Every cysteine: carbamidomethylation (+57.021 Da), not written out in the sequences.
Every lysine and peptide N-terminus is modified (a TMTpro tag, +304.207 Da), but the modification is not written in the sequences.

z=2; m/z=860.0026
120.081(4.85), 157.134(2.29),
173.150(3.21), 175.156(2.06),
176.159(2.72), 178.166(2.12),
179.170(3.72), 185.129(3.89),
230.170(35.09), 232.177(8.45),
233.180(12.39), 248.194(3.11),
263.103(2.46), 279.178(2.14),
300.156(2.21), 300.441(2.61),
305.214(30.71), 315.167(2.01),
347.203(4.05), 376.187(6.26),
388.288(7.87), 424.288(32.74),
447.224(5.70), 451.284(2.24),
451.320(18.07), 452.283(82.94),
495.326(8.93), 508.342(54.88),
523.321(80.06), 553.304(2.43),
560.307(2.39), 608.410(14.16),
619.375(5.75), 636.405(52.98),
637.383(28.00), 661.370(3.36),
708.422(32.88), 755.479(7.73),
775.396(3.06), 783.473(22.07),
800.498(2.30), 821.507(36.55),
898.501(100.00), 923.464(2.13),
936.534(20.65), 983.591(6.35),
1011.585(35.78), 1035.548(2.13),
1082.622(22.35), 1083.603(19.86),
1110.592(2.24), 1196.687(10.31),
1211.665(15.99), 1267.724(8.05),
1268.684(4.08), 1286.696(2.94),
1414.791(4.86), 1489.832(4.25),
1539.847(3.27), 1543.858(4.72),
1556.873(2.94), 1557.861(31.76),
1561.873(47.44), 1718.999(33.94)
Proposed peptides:
  FALFDLAEGK (confidence 99%)
Monoisotopic mass: 1717.9900 Da | Mass error: +0.4 ppm | Intensity explained: 79% | Backbone bonds with an ion: 9 of 9 | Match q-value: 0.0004 | From protein: Myomesin-1 (MYOM1, P52179) | Organism: Homo sapiens
Identified fragments:
ion	m/z
y1	451.320
y2	508.342
y3	637.383
y4	708.422
y5	821.507
y6	936.534
y7	1083.603
y8	1196.687
y9	1267.724
b1	452.283
b2	523.321
b3	636.405
b4	783.473
b5	898.501
b6	1011.585
b7	1082.622
b8	1211.665
b9	1268.684
y3-H2O	619.375
a1	424.288
a2	495.326
a3	608.410
a4	755.479
a6	983.591
prec	1718.999
internal AL-CO	157.134
internal AL	185.129
internal FD	263.103
internal DLA	300.156
internal LFD	376.187
internal ALFD	447.224
Imm-F	120.081
tag ion	305.214

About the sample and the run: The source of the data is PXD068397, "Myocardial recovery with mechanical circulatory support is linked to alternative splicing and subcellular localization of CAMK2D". The specimen is from Homo sapiens. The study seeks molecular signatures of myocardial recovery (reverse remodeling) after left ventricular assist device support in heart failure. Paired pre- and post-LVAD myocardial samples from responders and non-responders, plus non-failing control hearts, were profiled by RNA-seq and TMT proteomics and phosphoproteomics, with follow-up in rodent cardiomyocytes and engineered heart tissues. The peptides result from digestion with trypsin. Measured on Q Exactive HF-X. These are deconvoluted peaks, so an ion of higher charge, the precursor included, can appear at its 1+ m/z.